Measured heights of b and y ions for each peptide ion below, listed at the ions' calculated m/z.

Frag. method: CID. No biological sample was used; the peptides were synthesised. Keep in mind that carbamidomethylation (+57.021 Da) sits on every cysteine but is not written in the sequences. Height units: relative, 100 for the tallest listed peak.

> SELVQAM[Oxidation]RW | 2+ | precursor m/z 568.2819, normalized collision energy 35
* 205.097 = 7 (y1)
* 217.082 = 25 (b2)
* 330.166 = 50 (b3)
* 354.168 = 4 (y5++)
* 361.198 = 20 (y2)
* 403.703 = 3 (y6++)
* 429.234 = 36 (b4)
* 460.245 = 35 (y7++)
* 466.237 = 19 (b8++)
* 508.234 = 23 (y3)
* 524.766 = 3 (y8++)
* 557.293 = 13 (b5)
* 579.271 = 44 (y4)
* 628.330 = 8 (b6)
* 707.329 = 100 (y5)
* 775.365 = 9 (b7)
* 806.398 = 41 (y6)
* 919.482 = 18 (y7)
* 931.467 = 21 (b8)

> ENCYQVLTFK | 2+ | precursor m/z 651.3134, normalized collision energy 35
* 244.093 = 3 (b2)
* 294.181 = 21 (y2)
* 395.229 = 100 (y3)
* 404.123 = 4 (b3)
* 508.313 = 87 (y4)
* 529.771 = 24 (y8++)
* 567.187 = 2 (b4)
* 586.792 = 5 (y9++)
* 607.381 = 61 (y5)
* 695.245 = 2 (b5)
* 735.440 = 52 (y6)
* 794.314 = 6 (b6)
* 898.503 = 42 (y7)
* 907.398 = 9 (b7)
* 1008.445 = 4 (b8)
* 1058.534 = 19 (y8)
* 1155.514 = 2 (b9)

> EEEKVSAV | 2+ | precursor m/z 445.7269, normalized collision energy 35
* 189.123 = 68 (y2)
* 259.092 = 6 (b2)
* 276.155 = 68 (y3)
* 316.684 = 6 (y6++)
* 351.669 = 3 (b6++)
* 375.224 = 100 (y4)
* 387.187 = 10 (b7++)
* 503.319 = 52 (y5)
* 632.361 = 35 (y6)
* 773.368 = 10 (b7)

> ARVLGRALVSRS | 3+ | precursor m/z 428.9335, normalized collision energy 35
* 175.095 = 2 (y3++)
* 224.629 = 2 (y4++)
* 228.146 = 13 (b2)
* 262.151 = 3 (y2)
* 327.214 = 79 (b3)
* 349.183 = 35 (y3)
* 362.732 = 10 (b7++)
* 419.275 = 22 (b8++)
* 423.251 = 82 (y8++)
* 440.298 = 12 (b4)
* 448.251 = 51 (y4)
* 468.809 = 29 (b9++)
* 479.793 = 50 (y9++)
* 497.319 = 19 (b5)
* 512.325 = 22 (b10++)
* 529.327 = 100 (y10++)
* 561.336 = 27 (y5)
* 590.375 = 5 (b11++)
* 632.373 = 39 (y6)

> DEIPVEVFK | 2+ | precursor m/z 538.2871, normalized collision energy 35
* 245.077 = 44 (b2)
* 294.181 = 2 (y2)
* 358.161 = 36 (b3)
* 359.710 = 5 (y6++)
* 416.252 = 10 (y7++)
* 522.292 = 2 (y4)
* 621.361 = 1 (y5)
* 718.413 = 100 (y6)
* 782.393 = 2 (b7)
* 831.497 = 18 (y7)
* 929.461 = 1 (b8)

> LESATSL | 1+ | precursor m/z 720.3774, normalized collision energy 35
* 219.134 = 2 (y2)
* 243.134 = 9 (b2)
* 320.182 = 16 (y3)
* 330.166 = 13 (b3)
* 391.219 = 8 (y4)
* 401.203 = 20 (b4)
* 478.251 = 49 (y5)
* 502.251 = 99 (b5)
* 589.283 = 100 (b6)
* 607.293 = 6 (y6)

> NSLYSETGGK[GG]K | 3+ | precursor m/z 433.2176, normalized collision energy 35
* 147.113 = 5 (y1)
* 195.129 = 2 (y2++)
* 202.082 = 19 (b2)
* 223.640 = 2 (y3++)
* 252.150 = 6 (y4++)
* 302.674 = 27 (y5++)
* 315.166 = 26 (b3)
* 367.196 = 5 (y6++)
* 389.251 = 19 (y2)
* 410.712 = 22 (y7++)
* 446.272 = 10 (y3)
* 478.230 = 6 (b4)
* 492.243 = 100 (y8++)
* 503.294 = 31 (y4)
* 548.785 = 78 (y9++)
* 565.262 = 7 (b5)
* 576.270 = 4 (b10++)
* 592.301 = 39 (y10++)
* 604.341 = 10 (y5)
* 694.304 = 5 (b6)
* 733.384 = 2 (y6)
* 820.416 = 2 (y7)

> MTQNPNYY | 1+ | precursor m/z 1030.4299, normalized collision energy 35
* 345.145 = 1 (y2)
* 459.187 = 1 (y3)
* 475.197 = 12 (b4)
* 556.240 = 66 (y4)
* 572.250 = 4 (b5)
* 670.283 = 22 (y5)
* 686.293 = 11 (b6)
* 798.342 = 13 (y6)
* 849.356 = 100 (b7)
* 899.389 = 2 (y7)

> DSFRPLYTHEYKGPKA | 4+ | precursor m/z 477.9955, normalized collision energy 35
* 186.616 = 1 (y4++)
* 203.066 = 4 (b2)
* 332.195 = 12 (y6++)
* 344.182 = 3 (y9+++)
* 372.224 = 2 (y4)
* 398.536 = 2 (y10+++)
* 416.200 = 2 (b10+++)
* 440.222 = 2 (b7++)
* 465.246 = 6 (y8++)
* 470.554 = 1 (b11+++)
* 506.236 = 2 (b4)
* 515.769 = 6 (y9++)
* 520.616 = 11 (y13+++)
* 559.275 = 1 (b9++)
* 564.611 = 1 (b14+++)
* 569.639 = 100 (y14+++)
* 597.301 = 10 (y10++)
* 598.649 = 9 (y15+++)
* 607.309 = 8 (b15+++)
* 623.796 = 11 (b10++)
* 702.370 = 2 (y12++)
* 716.373 = 1 (b6)

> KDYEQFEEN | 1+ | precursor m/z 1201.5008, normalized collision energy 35
* 391.146 = 2 (y3)
* 407.193 = 2 (b3)
* 536.235 = 8 (b4)
* 538.214 = 2 (y4)
* 664.294 = 9 (b5)
* 666.273 = 9 (y5)
* 795.316 = 4 (y6)
* 811.362 = 26 (b6)
* 940.405 = 53 (b7)
* 958.379 = 8 (y7)
* 1069.447 = 100 (b8)
* 1073.406 = 2 (y8)